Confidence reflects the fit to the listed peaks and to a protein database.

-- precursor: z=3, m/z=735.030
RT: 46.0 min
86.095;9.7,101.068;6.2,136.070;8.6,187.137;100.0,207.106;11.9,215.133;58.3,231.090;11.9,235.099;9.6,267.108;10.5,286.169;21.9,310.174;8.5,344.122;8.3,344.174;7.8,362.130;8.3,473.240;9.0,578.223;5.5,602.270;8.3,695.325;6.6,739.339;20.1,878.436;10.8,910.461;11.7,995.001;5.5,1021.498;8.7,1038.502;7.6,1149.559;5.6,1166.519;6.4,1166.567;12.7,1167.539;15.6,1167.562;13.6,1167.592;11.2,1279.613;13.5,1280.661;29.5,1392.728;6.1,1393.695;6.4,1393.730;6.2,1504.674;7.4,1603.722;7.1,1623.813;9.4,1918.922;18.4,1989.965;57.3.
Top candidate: TLAYMTELIEQGIHEYYK picked at isotope +1 (0.65); TLAYMTEIIEQ(deam)GIHEYYK (0.15); TLAYMTELIEQ(deam)GIHEYYK (0.05)
Precursor neutral mass: 2202.068 Da (M+1 peak)
Assigned peaks, assuming the first:
86.095 → Imm-L/I
310.174 → y2
473.240 → y3
602.270 → y4
739.339 → y5
1166.567 → y9
1167.562 → y9 13C
1279.613 → y10
1392.728 → y11
1393.730 → y11 13C

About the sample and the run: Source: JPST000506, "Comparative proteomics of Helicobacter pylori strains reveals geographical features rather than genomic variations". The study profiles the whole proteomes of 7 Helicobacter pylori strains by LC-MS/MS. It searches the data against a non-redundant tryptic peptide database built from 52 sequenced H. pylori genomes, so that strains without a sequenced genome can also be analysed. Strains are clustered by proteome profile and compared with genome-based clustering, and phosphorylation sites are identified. The sample: organism: Helicobacter pylori. Cleaved with trypsin.